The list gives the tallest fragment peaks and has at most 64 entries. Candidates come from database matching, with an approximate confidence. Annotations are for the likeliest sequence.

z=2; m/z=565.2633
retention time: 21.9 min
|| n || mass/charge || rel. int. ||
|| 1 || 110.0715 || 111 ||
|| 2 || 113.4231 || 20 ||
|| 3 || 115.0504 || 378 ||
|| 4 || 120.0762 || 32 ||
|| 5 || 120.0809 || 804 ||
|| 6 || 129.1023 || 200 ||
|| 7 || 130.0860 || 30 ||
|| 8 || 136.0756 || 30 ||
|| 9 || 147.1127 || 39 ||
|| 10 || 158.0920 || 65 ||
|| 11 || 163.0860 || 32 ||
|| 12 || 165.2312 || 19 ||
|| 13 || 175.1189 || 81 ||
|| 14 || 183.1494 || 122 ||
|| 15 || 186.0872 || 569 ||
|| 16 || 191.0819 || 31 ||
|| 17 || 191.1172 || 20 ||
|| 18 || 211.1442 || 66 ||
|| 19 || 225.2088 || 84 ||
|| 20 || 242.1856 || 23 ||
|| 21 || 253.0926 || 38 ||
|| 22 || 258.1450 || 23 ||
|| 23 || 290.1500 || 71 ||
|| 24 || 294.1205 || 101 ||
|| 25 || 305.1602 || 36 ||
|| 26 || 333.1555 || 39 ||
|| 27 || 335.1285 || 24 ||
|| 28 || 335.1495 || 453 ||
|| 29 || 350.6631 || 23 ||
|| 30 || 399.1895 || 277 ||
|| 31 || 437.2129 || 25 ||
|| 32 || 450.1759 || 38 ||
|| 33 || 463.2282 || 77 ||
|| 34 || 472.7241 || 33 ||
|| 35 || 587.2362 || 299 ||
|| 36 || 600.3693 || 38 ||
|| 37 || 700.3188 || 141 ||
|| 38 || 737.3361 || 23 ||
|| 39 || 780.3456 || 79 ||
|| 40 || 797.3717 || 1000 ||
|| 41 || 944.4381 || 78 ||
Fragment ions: imm. H at 110.07 | b1 at 115.05 | imm. F at 120.08 | a2 at 158.09 | y1 at 175.12 | int. PL-CO at 183.15 | b2 at 186.09 | int. PL at 211.14 | int. HD at 253.09 | y4²⁺ at 294.12 | a3 at 305.16 | b3 at 333.16 | y2 at 335.15 | y5²⁺ at 350.66 | y6²⁺ at 399.19 | y3 at 450.18 | int. PLHD at 463.23 | y7²⁺ at 472.72 | y4 at 587.24 | y5 at 700.32 | y6-NH3 at 780.35 | y6 at 797.37 | y7 at 944.44
First choice: (+43.01)-AAFPLHDC(+57.02)R
Reliability: 0.85
Next best: -
Modified residues: carbamylation on the N-terminus and carbamidomethylation on C8; Chemical formula: C48H72N16O14S; Monoisotopic mass: 1128.5135 Da; Precursor mass error: -1.3 ppm; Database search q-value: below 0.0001; Organism: Mus musculus; Neutral mass: 1128.512 Da; Order taken from the database: none

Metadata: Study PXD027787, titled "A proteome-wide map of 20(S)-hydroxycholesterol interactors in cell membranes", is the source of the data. The material is from Mus musculus. Sample details: strain: NIH3T3; material: cell lysate; extract: biotinylated 20(S)-hydroxycholesterol probe pulldown. Proteins were digested with trypsin. Fragmentation = HCD.